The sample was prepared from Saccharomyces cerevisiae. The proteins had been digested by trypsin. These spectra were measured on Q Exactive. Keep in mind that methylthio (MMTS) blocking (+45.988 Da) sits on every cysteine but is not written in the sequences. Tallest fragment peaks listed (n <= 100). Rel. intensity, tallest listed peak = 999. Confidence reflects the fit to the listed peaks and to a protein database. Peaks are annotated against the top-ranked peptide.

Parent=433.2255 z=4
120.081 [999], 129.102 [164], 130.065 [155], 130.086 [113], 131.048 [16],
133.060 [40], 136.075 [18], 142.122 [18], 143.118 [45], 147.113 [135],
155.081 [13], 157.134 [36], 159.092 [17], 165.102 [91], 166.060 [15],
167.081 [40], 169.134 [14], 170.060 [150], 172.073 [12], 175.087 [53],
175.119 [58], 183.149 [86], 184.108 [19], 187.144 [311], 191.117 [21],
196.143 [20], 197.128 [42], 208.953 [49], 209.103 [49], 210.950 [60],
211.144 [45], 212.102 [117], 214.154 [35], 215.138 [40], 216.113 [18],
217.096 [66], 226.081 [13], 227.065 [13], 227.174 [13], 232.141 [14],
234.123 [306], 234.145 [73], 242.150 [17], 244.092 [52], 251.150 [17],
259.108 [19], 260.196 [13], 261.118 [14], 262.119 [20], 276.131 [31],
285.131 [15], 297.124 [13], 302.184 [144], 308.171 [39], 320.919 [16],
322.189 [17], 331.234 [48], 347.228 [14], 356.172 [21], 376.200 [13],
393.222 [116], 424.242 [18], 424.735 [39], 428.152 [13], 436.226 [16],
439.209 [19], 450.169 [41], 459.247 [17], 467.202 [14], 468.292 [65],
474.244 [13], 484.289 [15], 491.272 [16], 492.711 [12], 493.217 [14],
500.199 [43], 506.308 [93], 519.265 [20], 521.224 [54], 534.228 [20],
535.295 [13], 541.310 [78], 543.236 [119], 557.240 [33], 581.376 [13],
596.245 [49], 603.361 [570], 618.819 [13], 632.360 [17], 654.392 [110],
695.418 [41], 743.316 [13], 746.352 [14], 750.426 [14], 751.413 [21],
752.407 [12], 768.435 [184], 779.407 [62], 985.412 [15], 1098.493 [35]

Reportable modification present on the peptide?
No reportable modification.

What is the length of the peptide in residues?
The peptide is 14 residues long.

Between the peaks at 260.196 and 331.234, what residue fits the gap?
The observed gap, 71.038, agrees with the residue mass of alanine (A), 71.037.

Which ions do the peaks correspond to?
120.081 immonium F
129.102 y1-H2O+
130.086 y1-NH3+
147.113 y1+
259.108 b2-NH3+
260.196 y2+
276.131 b2+
322.189 LHA internal
331.234 y3+
356.172 AFH internal
436.226 NLHA internal
468.292 y4+
581.376 y5+
618.819 y10++
695.418 y6+
743.316 b6-NH3+

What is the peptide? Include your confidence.
FQAFHEFQNLHALK
Conf.: 99%
Lower-ranked matches: none close
Likely co-fragmented peptide: NFPIFAR (2+, m/z 432.74): y1+ 175.119, b2+ 262.119, y3+ 393.222, y4+ 506.308, y5+ 603.361, y6+ 750.426